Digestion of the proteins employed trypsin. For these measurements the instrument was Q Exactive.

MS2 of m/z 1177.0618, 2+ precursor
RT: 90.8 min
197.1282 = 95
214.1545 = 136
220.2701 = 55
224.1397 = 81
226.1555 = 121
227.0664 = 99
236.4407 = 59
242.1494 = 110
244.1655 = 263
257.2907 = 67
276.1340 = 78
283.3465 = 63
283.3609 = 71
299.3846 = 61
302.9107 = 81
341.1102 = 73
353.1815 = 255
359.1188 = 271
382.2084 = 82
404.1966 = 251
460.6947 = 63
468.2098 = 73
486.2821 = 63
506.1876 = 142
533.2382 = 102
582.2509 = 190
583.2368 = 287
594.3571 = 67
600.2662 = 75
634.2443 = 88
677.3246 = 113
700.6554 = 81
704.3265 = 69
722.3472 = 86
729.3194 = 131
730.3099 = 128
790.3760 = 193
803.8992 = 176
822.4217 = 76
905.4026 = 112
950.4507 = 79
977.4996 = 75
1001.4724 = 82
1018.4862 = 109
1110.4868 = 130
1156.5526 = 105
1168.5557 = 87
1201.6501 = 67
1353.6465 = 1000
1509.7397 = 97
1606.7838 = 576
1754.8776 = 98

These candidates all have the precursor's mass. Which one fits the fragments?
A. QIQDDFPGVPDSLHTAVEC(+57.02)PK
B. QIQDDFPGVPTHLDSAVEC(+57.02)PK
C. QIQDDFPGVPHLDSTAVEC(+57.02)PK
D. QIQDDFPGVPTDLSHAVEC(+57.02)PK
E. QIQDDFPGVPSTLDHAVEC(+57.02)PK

B, that is, QIQDDFPGVPTHLDSAVEC(+57.02)PK. Matched b and y ion counts: 10 for A, 13 for B, 10 for C, 10 for D and 10 for E.

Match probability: 99%
Annotated peaks: y12 1353.6465 | y15 1606.7838 | b5-17 583.2368 | internal-QDD 359.1188 | y2 244.1655 | b3-17 353.1815 | y3 404.1966 | y7 790.3760 | b5-18 582.2509 | y15^2 803.8992 | internal-QDDF 506.1876 | a2 214.1545 | b6-18 729.3194 | b6-17 730.3099 | y2-18 226.1555 | y12^2 677.3246 | y8 905.4026 | b2 242.1494 | y9 1018.4862 | y4 533.2382 | y14 1509.7397 | internal-VP 197.1282 | precursor-17^2 1168.5557 | b2-18 224.1397 | b5 600.2662 | b4-17 468.2098